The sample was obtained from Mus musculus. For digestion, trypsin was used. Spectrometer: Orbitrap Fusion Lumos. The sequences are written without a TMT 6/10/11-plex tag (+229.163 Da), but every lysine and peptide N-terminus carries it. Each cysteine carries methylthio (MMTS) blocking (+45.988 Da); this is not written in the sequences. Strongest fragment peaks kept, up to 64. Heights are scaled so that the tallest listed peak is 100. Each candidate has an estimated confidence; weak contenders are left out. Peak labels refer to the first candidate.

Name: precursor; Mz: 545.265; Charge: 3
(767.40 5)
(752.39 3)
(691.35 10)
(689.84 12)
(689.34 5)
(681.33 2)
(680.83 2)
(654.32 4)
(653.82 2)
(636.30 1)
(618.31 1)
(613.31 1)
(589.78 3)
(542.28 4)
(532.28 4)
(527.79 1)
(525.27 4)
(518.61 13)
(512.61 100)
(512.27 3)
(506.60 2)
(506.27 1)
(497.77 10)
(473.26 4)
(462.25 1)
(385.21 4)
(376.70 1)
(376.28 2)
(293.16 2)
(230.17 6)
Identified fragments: {"y1": 376.28, "y2": 525.27, "y3": 654.32, "y4": 767.40, "y5 2+": 462.25, "y6 2+": 497.77, "b3": 473.26, "y3-H2O": 636.30, "y7-H3PO4 2+": 532.28, "y9-H3PO4 2+": 618.31, "b4-H3PO4": 542.28, "b5-H3PO4": 613.31, "b6-H3PO4 2+": 385.21, "b8-H3PO4 2+": 506.27, "precursor-H3PO4 3+": 512.61, "tag ion": 230.17}
Best hit: AGDS[+79.9663]ARLECK
Confidence: firm, 99%
PTMs: phosphorylation on S4; Formula: C58[13C]8H115N16[15N]2O23PS2; Calculated mass: 1632.7771 Da; Intensity explained: 72%; Organism: Mus musculus; Precursor neutral mass: 1632.773 Da